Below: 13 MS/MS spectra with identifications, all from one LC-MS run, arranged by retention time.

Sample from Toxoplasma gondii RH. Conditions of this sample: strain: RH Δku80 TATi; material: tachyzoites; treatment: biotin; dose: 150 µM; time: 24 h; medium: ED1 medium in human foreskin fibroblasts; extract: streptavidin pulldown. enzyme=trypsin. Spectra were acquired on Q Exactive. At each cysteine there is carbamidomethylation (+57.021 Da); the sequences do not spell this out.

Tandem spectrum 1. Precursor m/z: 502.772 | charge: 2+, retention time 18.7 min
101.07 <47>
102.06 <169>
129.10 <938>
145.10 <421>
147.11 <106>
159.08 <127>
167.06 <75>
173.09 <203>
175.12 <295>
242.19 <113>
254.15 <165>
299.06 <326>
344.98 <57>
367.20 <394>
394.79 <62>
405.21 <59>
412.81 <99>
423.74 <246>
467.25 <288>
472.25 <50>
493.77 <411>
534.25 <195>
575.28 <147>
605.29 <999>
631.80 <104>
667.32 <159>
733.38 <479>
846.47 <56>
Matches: {"ASLKAETER": "very strong, 99%"}
Peak labels: y1 = 175.12; y3 = 405.21; y4 = 534.25; y5 = 605.29; y6 = 733.38; y6^2+ = 367.20; y7 = 846.47; y7^2+ = 423.74; y8^2+ = 467.25; b2 = 159.08; b3-H2O = 254.15; p-H2O^2+ = 493.77; internal-LK = 242.19; immonium E = 102.06

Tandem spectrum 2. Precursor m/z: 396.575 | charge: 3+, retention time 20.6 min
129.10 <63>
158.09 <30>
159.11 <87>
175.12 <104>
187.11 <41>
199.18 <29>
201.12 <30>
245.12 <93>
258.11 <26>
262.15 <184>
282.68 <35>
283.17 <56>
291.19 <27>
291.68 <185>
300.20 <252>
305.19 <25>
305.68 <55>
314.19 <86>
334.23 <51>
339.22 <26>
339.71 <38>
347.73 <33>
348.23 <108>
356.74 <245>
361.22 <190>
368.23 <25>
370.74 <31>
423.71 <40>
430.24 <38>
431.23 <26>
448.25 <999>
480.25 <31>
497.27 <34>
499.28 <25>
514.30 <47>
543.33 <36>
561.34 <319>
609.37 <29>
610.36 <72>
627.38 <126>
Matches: {"KKQELLSVSR": "very strong, 99%"}
Peak labels: y1 = 175.12; y2 = 262.15; y3 = 361.22; y4 = 448.25; y5 = 561.34; b2^2+ = 129.10; b4 = 514.30; b5 = 627.38; b5^2+ = 314.19; b6^2+ = 370.74; y1-NH3 = 158.09; y2-NH3 = 245.12; y4-H2O = 430.24; y4-NH3 = 431.23; y5-H2O = 543.33; b3-NH3 = 368.23; b4-NH3 = 497.27; b5-H2O = 609.37; b5-NH3 = 610.36; b5-H2O^2+ = 305.19; b5-NH3^2+ = 305.68; internal-SV-CO = 159.11; internal-SV = 187.11; internal-LS = 201.12; internal-QE = 258.11; internal-KQEL = 499.28

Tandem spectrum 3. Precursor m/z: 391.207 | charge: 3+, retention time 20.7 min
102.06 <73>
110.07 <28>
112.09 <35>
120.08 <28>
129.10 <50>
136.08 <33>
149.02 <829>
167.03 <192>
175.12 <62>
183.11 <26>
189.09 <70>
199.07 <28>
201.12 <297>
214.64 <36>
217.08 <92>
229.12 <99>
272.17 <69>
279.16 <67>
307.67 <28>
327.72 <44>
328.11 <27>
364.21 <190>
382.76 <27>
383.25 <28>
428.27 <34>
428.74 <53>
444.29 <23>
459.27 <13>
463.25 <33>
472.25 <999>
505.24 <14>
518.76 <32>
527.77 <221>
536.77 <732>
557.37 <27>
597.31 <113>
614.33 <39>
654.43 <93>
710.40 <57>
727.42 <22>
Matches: {"VESELGERPR": "very strong, 99%"}
Peak labels: y1 = 175.12; y2 = 272.17; y3 = 428.27; y3^2+ = 214.64; y4^2+ = 279.16; y5 = 614.33; y5^2+ = 307.67; y6 = 727.42; y6^2+ = 364.21; y7^2+ = 428.74; y8^2+ = 472.25; y9^2+ = 536.77; b2 = 229.12; y5-NH3 = 597.31; y6-NH3 = 710.40; y8-H2O^2+ = 463.25; y9-H2O^2+ = 527.77; a2 = 201.12; internal-ES-CO = 189.09; internal-ES-H2O = 199.07; internal-ES = 217.08; immonium E = 102.06; immonium R-NH3 = 112.09

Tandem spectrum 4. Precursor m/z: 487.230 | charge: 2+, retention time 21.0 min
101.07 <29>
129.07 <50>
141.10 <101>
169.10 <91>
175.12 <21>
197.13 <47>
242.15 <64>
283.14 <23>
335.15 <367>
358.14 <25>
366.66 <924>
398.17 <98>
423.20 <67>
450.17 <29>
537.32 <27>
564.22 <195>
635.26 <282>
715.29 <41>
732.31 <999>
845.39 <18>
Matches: {"GALPANDCR": "very strong, 99%"}
Peak labels: y1 = 175.12; y2 = 335.15; y3 = 450.17; y4 = 564.22; y5 = 635.26; y6 = 732.31; y6^2+ = 366.66; y7 = 845.39; y7^2+ = 423.20; b2 = 129.07; b3 = 242.15; y6-NH3 = 715.29; y6-NH3^2+ = 358.14; a2 = 101.07; internal-PA-CO = 141.10; internal-PA = 169.10; internal-PAN = 283.14; internal-PAND = 398.17

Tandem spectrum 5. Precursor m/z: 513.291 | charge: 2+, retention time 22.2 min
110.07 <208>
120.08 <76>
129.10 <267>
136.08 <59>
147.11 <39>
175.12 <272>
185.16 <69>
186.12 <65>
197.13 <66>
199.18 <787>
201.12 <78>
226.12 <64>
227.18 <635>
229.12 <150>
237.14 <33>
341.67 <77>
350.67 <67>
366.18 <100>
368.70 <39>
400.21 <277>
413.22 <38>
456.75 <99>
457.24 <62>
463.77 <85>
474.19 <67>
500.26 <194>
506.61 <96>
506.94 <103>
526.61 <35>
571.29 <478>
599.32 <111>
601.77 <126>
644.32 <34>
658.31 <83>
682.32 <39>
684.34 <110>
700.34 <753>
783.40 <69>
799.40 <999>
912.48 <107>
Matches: {"LLVEASTHR": "very strong, 99%"}
Peak labels: y1 = 175.12; y3 = 413.22; y4 = 500.26; y5 = 571.29; y6 = 700.34; y6^2+ = 350.67; y7 = 799.40; y7^2+ = 400.21; y8 = 912.48; y8^2+ = 456.75; b2 = 227.18; y6-H2O = 682.32; y6-H2O^2+ = 341.67; a2 = 199.18; internal-VE-CO = 201.12; internal-VE = 229.12; immonium H = 110.07

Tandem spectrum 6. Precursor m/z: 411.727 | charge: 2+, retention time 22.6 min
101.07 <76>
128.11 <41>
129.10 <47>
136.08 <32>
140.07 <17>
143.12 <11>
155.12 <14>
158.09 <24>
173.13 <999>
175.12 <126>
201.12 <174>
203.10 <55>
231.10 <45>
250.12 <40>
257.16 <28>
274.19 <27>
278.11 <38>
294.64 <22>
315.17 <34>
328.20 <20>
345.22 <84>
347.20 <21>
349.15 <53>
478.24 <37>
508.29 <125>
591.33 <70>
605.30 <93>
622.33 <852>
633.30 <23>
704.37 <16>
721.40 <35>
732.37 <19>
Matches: {"TVNYAVR": "very strong, 99%"}
Peak labels: y1 = 175.12; y2 = 274.19; y3 = 345.22; y4 = 508.29; y5 = 622.33; y6 = 721.40; b2 = 201.12; b3 = 315.17; y1-NH3 = 158.09; y2-NH3 = 257.16; y3-NH3 = 328.20; y5-NH3 = 605.30; y6-NH3 = 704.37; a2 = 173.13; internal-NY-CO = 250.12; internal-NY = 278.11; internal-NYA = 349.15; immonium Y = 136.08

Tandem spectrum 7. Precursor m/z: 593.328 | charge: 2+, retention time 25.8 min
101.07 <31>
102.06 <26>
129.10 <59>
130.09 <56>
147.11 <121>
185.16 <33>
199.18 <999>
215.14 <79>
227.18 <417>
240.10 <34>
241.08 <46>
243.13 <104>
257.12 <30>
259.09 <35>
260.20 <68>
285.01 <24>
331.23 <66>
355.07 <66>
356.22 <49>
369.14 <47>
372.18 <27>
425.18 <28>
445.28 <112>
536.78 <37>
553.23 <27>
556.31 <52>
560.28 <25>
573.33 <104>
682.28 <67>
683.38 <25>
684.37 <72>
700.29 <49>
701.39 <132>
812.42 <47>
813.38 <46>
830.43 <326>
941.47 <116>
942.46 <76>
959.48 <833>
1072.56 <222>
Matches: {"ILEEQQNALK": "very strong, 99%"}
Peak labels: y1 = 147.11; y2 = 260.20; y3 = 331.23; y4 = 445.28; y5 = 573.33; y6 = 701.39; y7 = 830.43; y8 = 959.48; y9 = 1072.56; y9^2+ = 536.78; b2 = 227.18; b3 = 356.22; y1-H2O = 129.10; y1-NH3 = 130.09; y5-NH3 = 556.31; y6-NH3 = 684.37; y7-H2O = 812.42; y8-H2O = 941.47; y8-NH3 = 942.46; a2 = 199.18; internal-LE-CO = 215.14; internal-EE-H2O = 241.08; internal-LE = 243.13; internal-QQ = 257.12; internal-EE = 259.09; internal-LEE = 372.18; immonium Q = 101.07; immonium E = 102.06

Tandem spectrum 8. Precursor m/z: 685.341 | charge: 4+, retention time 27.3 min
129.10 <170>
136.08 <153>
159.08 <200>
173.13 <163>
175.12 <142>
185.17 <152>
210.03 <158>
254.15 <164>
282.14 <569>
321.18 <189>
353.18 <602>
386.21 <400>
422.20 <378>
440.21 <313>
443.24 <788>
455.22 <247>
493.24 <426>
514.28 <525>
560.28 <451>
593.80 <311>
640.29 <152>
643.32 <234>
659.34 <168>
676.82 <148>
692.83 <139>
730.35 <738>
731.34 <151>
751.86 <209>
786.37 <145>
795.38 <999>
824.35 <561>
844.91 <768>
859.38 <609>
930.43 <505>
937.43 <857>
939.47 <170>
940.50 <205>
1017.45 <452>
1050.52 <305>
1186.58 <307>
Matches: {"TVNAHGDEIIVSTQSPHEQQVFSSK": "strong, 90%"}
Peak labels: y3 = 321.18; y10 = 1186.58; y10^2+ = 593.80; y13^2+ = 751.86; y14^2+ = 795.38; y15^2+ = 844.91; b8 = 824.35; b9 = 937.43; b10 = 1050.52; y1-H2O = 129.10; y12-NH3^2+ = 692.83; y14-H2O^2+ = 786.37; a2 = 173.13

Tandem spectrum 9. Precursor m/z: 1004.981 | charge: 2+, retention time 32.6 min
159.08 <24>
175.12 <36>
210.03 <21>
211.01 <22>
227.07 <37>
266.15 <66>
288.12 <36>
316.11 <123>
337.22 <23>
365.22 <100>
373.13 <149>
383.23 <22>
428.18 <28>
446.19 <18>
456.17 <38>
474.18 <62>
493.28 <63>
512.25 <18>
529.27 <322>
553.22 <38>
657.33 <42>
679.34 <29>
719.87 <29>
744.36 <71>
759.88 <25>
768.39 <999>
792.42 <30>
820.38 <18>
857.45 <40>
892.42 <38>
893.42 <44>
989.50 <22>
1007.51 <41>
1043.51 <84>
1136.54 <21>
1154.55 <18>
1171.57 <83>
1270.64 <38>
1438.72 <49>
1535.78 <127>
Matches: {"[+42.0106]-SDAGTPPAVQGELSQPQER": "very strong, 99%"}
Peak labels: y1 = 175.12; y4 = 529.27; y5 = 657.33; y6 = 744.36; y7 = 857.45; y9 = 1043.51; y10 = 1171.57; y11 = 1270.64; y13 = 1438.72; y13^2+ = 719.87; y14 = 1535.78; y14^2+ = 768.39; b3 = 316.11; b4 = 373.13; b5 = 474.18; y4-NH3 = 512.25; y10-NH3 = 1154.55; y14-NH3^2+ = 759.88; b2-H2O = 227.07; b5-H2O = 456.17; b6-H2O = 553.22; b9-H2O = 820.38; a3 = 288.12; a5 = 446.19; internal-GT = 159.08; internal-PPA = 266.15; internal-PPAV = 365.22; internal-PPAVQ = 493.28

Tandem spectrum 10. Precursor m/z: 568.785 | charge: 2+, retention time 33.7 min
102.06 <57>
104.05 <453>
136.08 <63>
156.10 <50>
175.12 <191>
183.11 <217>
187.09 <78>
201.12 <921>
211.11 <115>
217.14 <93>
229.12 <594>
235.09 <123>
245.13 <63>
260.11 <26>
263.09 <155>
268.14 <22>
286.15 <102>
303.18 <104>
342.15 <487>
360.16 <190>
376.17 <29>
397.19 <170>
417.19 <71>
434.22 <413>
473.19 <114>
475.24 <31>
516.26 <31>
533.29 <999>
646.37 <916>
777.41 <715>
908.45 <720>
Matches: {"EVMMIVMQR": "very strong, 99%"}
Peak labels: y1 = 175.12; y2 = 303.18; y3 = 434.22; y4 = 533.29; y5 = 646.37; y6 = 777.41; y7 = 908.45; b2 = 229.12; b3 = 360.16; y2-NH3 = 286.15; y3-NH3 = 417.19; y4-NH3 = 516.26; b2-H2O = 211.11; b3-H2O = 342.15; b4-H2O = 473.19; a1 = 102.06; a2 = 201.12; internal-MI-CO = 217.14; internal-MM-CO = 235.09; internal-MI = 245.13; internal-MQ = 260.11; internal-MM = 263.09; internal-MMI = 376.17; internal-VMMI = 475.24; immonium M = 104.05

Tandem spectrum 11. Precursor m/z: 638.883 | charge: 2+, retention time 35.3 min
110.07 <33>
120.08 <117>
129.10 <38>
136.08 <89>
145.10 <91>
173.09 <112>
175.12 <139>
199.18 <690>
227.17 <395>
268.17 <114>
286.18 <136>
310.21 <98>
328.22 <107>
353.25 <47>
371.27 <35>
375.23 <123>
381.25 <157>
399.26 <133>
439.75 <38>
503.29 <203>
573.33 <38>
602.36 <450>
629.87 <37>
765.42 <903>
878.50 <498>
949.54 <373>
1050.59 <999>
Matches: {"ILTALYVQSLR": "very strong, 99%"}
Peak labels: y1 = 175.12; y3 = 375.23; y4 = 503.29; y5 = 602.36; y6 = 765.42; y7 = 878.50; y7^2+ = 439.75; y8 = 949.54; y9 = 1050.59; b2 = 227.17; b3 = 328.22; b4 = 399.26; b3-H2O = 310.21; b4-H2O = 381.25; a2 = 199.18; a4 = 371.27; p-H2O^2+ = 629.87; internal-TA-CO = 145.10; internal-TA = 173.09; internal-LTA-H2O = 268.17; internal-LTA = 286.18; immonium Y = 136.08

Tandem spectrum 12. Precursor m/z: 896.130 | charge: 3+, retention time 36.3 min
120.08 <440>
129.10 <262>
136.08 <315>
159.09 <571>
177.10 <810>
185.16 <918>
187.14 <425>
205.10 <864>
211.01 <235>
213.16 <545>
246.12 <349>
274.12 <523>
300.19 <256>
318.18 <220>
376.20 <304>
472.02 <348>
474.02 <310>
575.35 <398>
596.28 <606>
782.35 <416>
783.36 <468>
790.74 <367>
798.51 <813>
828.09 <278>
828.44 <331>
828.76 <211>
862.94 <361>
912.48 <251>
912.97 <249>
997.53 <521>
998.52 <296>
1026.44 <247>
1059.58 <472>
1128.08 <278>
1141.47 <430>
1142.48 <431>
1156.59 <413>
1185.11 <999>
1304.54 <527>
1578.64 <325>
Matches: {"GFLGGGGFGLVYHVEHPTTGQPFALK": "strong, 90%"}
Peak labels: y5 = 575.35; y10 = 1059.58; y16^2+ = 912.48; y18^2+ = 997.53; y21^2+ = 1128.08; y22^2+ = 1156.59; y23^2+ = 1185.11; b2 = 205.10; b3 = 318.18; b17^2+ = 862.94; y1-H2O = 129.10; a2 = 177.10; immonium F = 120.08; immonium Y = 136.08
Likely co-fragmented peptide: LVSWYDNEWGYSNR (2+, m/z 894.90): b2 = 213.16; b3 = 300.19; y3 = 376.20; y5 = 596.28; y6 = 782.35

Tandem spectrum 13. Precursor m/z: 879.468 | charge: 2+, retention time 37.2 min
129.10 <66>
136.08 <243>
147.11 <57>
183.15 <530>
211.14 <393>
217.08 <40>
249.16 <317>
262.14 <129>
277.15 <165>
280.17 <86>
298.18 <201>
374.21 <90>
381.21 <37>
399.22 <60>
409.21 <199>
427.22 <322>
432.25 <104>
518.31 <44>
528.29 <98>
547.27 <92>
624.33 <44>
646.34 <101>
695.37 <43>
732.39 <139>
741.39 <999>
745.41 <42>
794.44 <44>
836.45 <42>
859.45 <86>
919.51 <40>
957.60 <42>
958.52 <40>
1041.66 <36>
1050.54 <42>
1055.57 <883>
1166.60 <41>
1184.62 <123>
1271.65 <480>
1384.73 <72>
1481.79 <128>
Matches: {"YLPLSEPVNVVDAVDK": "very strong, 99%"}
Peak labels: y1 = 147.11; y2 = 262.14; y4 = 432.25; y5 = 547.27; y6 = 646.34; y7 = 745.41; y8 = 859.45; y9 = 958.52; y10 = 1055.57; y10^2+ = 528.29; y11 = 1184.62; y12 = 1271.65; y13 = 1384.73; y14 = 1481.79; y14^2+ = 741.39; b2 = 277.15; b3 = 374.21; y1-H2O = 129.10; y11-H2O = 1166.60; y14-H2O^2+ = 732.39; a2 = 249.16; internal-LP-CO = 183.15; internal-LP = 211.14; internal-SE = 217.08; internal-PLS-H2O = 280.17; internal-PLS = 298.18; internal-PLSE = 427.22; internal-PVNVVD = 624.33; immonium Y = 136.08